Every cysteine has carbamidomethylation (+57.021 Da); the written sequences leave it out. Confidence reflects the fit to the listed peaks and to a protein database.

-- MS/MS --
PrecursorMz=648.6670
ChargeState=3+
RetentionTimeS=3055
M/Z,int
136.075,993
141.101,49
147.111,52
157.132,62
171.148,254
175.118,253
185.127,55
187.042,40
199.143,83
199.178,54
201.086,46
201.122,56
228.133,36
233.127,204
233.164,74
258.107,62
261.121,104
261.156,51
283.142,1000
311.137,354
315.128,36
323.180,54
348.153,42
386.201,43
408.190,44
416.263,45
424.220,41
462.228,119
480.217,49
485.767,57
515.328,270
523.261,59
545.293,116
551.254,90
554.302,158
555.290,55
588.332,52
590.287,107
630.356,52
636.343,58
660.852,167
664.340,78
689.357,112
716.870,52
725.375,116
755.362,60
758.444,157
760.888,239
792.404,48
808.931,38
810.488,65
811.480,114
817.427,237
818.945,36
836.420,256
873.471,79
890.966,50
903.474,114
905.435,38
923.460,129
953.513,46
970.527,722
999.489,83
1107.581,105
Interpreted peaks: Imm-Y = 136.075 | LA-CO internal = 157.132 | y1 = 175.118 | LA internal = 185.127 | AE internal = 201.086 | VQ internal = 228.133 | FL-CO internal = 233.164 | AEG internal = 258.107 | FL internal = 261.156 | a2 = 283.142 | b2 = 311.137 | AEGG internal = 315.128 | y3 = 416.263 | b3 = 424.220 | y8++ = 485.767 | y4 = 515.328 | y9-H2O++ = 545.293 | y9++ = 554.302 | y5 = 630.356 | y12++ = 660.852 | y13-NH3++ = 716.870 | y13++ = 725.375 | y6 = 758.444 | y14++ = 760.888 | y15-NH3++ = 808.931 | y15++ = 817.427 | y7 = 873.471 | y16++ = 890.966 | y8-NH3 = 953.513 | y8 = 970.527 | y9 = 1107.581
Sequence: YFLAEGGVHPDKDVQIR
Est. probability: 99%
Close rivals: none
Precursor mass error: -5.6 ppm | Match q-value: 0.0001 | Protein: Putative nitrate ABC transporter, nitrate binding protein NrtA (NITMOv2_1271, A0A0K2GA00) | Position in protein: 226-242 | Taxon: Nitrospira moscoviensis | Residues whose order the peaks leave open: G6-V8, Q15-I16

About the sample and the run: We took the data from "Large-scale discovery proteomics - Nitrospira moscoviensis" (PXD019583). Derived from Nitrospira moscoviensis. The sample: run type: fraction series; strain: M-1; genome: NZ_CP011801.1; material: cells; medium: NOB mineral salts medium with nitrite; setting: membrane bioreactor, steady state; extract: soluble protein fraction, high pH reversed-phase fractionated; fraction: high pH fraction 4. The digestion used trypsin. The instrument used was Q Exactive.